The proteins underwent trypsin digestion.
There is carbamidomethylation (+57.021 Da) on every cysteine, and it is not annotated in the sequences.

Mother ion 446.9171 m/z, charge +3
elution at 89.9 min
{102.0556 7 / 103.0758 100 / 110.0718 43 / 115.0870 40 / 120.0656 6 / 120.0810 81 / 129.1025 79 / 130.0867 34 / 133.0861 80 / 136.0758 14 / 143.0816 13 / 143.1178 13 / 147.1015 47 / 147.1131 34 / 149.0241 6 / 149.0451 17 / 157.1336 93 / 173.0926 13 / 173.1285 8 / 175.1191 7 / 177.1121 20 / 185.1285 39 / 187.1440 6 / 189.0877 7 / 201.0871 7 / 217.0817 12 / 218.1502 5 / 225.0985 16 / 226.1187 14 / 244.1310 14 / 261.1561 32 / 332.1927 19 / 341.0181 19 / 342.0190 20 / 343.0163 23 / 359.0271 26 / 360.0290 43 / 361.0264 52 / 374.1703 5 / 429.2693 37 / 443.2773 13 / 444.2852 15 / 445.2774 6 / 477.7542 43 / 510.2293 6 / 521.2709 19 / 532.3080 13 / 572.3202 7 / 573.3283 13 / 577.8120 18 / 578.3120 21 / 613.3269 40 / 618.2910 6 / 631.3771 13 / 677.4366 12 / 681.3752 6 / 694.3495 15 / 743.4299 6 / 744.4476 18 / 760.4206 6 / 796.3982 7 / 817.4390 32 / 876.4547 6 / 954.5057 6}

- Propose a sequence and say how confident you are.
  LALSHGDLSLANK
ID confidence: 0.99
Runners-up: nothing close

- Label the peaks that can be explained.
  110.0718,imm(H)
129.1025,y1-H2O+
130.0867,y1-NH3+
147.1131,y1+
157.1336,a2+
185.1285,b2+
244.1310,y2-NH3+
261.1561,y2+
332.1927,y3+
445.2774,y4+
477.7542,y9++
521.2709,y10++
532.3080,y5+
577.8120,y11++
578.3120,y11++ M+1
613.3269,y12++
694.3495,b7+
760.4206,y7+
817.4390,y8+
876.4547,b9-H2O+
954.5057,y9+

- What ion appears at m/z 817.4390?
  m/z 817.4390 corresponds to y8+, i.e. the last 8 residues (GDLSLANK), charge 1+.